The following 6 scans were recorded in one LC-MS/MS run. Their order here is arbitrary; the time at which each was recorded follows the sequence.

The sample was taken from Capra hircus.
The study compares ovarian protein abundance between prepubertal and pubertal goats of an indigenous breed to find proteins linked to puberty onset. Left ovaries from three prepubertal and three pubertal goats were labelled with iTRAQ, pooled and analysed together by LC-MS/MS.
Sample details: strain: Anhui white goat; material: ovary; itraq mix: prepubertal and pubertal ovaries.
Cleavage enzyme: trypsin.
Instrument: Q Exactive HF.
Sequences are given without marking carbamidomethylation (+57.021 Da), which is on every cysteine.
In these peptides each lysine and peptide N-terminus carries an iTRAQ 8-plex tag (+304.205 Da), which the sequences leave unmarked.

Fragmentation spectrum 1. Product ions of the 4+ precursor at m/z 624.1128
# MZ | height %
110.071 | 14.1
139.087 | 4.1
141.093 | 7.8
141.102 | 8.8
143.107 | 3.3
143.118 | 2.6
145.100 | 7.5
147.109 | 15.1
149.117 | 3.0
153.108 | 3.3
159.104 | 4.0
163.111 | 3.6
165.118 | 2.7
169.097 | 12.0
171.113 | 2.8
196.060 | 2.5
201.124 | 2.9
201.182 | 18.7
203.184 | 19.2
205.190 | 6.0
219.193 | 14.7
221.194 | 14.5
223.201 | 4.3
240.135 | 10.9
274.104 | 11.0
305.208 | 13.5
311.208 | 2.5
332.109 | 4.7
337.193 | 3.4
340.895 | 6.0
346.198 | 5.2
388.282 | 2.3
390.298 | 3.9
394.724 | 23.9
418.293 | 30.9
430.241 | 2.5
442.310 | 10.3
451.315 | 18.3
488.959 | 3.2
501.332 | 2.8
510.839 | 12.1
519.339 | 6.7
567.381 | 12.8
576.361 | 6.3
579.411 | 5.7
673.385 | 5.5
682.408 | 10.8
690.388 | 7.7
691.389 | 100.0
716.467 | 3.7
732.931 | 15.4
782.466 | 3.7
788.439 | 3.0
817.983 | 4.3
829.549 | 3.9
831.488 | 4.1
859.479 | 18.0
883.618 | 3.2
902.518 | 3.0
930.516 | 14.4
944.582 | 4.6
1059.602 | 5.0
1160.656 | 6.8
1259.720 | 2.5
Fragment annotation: immonium H (110.071), int PA-CO (141.102), int AV-CO (143.118), int PA (169.097), int AV (171.113), int VT (201.124), int PAA (240.135), int TGD (274.104), whole tag (305.208), int TN(+0.98)D (332.109), y3³⁺ (340.895), a1 (390.298), b1 (418.293), y2²⁺ (442.310), y1 (451.315), y7³⁺ (488.959), b2-H2O (501.332), y3²⁺ (510.839), b2 (519.339), y4²⁺ (567.381), b3 (576.361), b4-H2O (673.385), y6²⁺ (682.408), b4 (691.389), y7²⁺ (732.931), y8²⁺ (782.466), b5 (788.439), y9²⁺ (817.983), a6 (831.488), b6 (859.479), y2 (883.618), a7 (902.518), b7 (930.516)
Shortlist: {"LTGDPAAVTN(+0.98)DIHKK": "very likely, 95%"}
RT (min): 32.2

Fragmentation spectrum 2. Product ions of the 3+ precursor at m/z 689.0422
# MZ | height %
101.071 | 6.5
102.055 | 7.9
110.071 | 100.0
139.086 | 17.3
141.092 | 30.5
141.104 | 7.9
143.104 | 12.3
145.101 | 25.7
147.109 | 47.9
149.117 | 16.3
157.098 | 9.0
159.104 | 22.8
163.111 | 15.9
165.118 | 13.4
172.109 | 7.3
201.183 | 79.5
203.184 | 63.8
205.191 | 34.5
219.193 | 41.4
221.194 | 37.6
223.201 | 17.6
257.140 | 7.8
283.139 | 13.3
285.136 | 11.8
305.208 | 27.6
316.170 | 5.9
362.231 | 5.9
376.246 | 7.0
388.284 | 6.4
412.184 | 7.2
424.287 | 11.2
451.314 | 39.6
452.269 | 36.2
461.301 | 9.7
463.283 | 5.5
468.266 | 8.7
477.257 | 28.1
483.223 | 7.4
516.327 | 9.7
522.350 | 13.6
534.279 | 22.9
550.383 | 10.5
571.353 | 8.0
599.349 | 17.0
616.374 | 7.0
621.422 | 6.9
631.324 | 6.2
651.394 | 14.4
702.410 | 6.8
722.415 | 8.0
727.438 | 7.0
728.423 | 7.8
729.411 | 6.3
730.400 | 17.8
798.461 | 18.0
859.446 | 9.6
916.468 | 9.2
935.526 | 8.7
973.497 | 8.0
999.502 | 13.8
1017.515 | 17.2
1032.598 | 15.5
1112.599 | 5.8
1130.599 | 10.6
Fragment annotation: immonium E (102.055), immonium H (110.071), b1 (362.231), y1 (451.314), y5²⁺ (468.266), b2 (477.257), y2 (522.350), b3 (534.279), b4 (631.324), y3 (651.394), b5 (730.400), y4 (798.461), b6 (859.446), b7 (916.468), y5 (935.526), b8-H2O (999.502), b8 (1017.515), b9-H2O (1112.599), b9 (1130.599)
Shortlist: {"GDGPVQ(+0.98)GTIHFEAK": "near certain, 99%"}
RT (min): 35.9

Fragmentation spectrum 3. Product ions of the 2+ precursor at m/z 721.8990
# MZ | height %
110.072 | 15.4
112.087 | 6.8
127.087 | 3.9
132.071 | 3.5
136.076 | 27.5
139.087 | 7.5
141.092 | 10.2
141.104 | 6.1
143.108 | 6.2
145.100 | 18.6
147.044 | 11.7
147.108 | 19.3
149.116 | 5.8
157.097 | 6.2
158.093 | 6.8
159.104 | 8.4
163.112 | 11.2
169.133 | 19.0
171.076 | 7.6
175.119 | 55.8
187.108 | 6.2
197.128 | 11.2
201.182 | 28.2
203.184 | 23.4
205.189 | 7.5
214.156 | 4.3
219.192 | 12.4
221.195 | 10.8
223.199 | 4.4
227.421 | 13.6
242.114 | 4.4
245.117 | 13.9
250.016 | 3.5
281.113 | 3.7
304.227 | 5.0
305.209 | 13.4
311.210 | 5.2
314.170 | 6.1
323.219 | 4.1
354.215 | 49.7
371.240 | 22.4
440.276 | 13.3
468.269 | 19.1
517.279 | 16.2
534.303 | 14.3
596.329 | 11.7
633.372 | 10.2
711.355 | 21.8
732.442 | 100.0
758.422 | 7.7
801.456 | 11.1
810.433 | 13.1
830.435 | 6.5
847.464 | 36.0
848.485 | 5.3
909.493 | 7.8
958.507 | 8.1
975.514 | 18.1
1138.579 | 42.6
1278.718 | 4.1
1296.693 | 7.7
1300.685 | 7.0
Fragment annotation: immonium R-NH3 (112.087), immonium Y (136.076), y1-NH3 (158.093), int PV-CO (169.133), y1 (175.119), int PV (197.128), int N(+0.98)VV (314.170), y3-NH3 (354.215), y3 (371.240), a1 (440.276), b1 (468.269), y4-NH3 (517.279), y4 (534.303), b2 (596.329), y5 (633.372), b3 (711.355), y6 (732.442), b4 (810.433), y7-NH3 (830.435), y7 (847.464), b5 (909.493), y8-NH3 (958.507), y8 (975.514)
Shortlist: {"YQN(+0.98)VVYPVR": "near certain, 99%"}
RT (min): 36.7

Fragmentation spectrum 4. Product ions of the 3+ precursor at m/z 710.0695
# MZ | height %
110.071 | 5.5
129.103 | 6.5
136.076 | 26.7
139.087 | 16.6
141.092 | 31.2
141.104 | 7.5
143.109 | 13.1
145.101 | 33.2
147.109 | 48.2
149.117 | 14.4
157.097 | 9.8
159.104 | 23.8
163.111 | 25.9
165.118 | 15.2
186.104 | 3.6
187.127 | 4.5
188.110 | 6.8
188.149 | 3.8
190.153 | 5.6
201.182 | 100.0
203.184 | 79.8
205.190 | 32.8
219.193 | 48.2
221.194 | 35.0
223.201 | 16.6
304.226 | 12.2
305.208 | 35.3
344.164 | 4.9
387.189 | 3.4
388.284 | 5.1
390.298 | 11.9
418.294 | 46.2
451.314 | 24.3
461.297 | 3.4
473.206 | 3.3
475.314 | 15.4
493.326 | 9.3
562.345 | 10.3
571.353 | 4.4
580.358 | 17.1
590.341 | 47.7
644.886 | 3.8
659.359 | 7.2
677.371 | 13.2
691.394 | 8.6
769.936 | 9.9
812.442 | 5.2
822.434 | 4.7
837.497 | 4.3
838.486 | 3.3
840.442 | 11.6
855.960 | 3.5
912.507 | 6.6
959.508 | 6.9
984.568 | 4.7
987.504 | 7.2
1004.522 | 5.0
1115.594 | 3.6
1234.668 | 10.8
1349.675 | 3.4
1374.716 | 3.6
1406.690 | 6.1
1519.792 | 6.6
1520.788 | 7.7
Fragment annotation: immonium Y (136.076), whole tag (305.208), a1 (390.298), b1 (418.294), y1 (451.314), b2 (475.314), a3 (562.345), y4²⁺ (571.353), y2 (580.358), b3 (590.341), y5²⁺ (644.886), b4-H2O (659.359), b4 (677.371), y3-H2O (691.394), y7²⁺ (769.936), a5 (812.442), b5-H2O (822.434), b5 (840.442), y9²⁺ (855.960), a6 (959.508), b6 (987.504)
Shortlist: {"IGN(+0.98)SYFKEEK": "near certain, 99%"}
RT (min): 34.3

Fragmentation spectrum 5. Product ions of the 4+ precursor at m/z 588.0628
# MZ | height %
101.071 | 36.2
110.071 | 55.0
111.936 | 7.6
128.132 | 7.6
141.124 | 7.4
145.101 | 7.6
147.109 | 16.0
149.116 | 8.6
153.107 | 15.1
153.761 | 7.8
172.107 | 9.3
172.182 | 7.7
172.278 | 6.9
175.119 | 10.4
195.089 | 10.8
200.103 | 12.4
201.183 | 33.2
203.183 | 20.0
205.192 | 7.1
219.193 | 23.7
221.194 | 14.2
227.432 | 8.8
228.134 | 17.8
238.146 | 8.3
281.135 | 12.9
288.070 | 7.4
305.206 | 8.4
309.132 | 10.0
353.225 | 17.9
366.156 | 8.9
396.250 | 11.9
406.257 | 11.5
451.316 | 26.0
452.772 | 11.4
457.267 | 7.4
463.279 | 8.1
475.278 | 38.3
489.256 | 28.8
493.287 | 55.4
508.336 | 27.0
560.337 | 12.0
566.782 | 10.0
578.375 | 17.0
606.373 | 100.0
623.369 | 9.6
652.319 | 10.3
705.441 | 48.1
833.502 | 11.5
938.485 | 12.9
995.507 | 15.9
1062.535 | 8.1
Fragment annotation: immonium Q (101.071), immonium H (110.071), int QA-CO (172.107), int GH (195.089), int QA (200.103), int VQ (228.134), int GGGH (309.132), b1 (406.257), y1 (451.316), b2-H2O (475.278), y9-H2O²⁺ (489.256), b2 (493.287), y2 (508.336), y10²⁺ (566.782), a3 (578.375), b3 (606.373), y3 (623.369), y13²⁺ (652.319), b4 (705.441), b5 (833.502), y8 (938.485), y9 (995.507)
Shortlist: {"TSIVQAAAGGGHGGGGGSN(+0.98)GK": "very likely, 95%"}
RT (min): 30.7

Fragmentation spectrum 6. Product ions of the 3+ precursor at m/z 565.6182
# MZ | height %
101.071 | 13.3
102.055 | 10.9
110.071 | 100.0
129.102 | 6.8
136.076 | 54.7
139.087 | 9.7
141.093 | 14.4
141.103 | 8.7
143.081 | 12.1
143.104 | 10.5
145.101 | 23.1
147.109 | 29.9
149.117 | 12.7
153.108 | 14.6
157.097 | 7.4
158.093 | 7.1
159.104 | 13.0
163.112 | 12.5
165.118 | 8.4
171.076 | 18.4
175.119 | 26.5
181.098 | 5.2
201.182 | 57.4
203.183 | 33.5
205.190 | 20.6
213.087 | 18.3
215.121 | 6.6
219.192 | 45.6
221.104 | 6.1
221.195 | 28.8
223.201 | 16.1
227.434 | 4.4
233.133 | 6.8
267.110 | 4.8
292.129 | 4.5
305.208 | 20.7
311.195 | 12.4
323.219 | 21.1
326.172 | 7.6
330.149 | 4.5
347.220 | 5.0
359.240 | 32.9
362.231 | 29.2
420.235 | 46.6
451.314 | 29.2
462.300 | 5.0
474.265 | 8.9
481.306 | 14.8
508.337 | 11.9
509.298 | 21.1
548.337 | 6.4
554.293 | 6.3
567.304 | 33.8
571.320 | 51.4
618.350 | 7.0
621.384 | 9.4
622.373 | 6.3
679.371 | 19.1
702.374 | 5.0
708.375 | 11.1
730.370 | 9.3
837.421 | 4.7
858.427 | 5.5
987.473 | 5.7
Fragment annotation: immonium Q (101.071), immonium E (102.055), immonium H (110.071), immonium Y (136.076), y1-NH3 (158.093), y1 (175.119), int PDL (326.172), y3 (359.240), b1 (420.235), y4 (474.265), y5-NH3 (554.293), b2 (567.304), y5 (571.320), a3 (702.374), y6 (708.375), b3 (730.370), y7 (837.421), b4 (858.427), b5 (987.473)
Shortlist: {"N(+0.98)FYQEHPDLAR": "near certain, 99%"}
RT (min): 32.7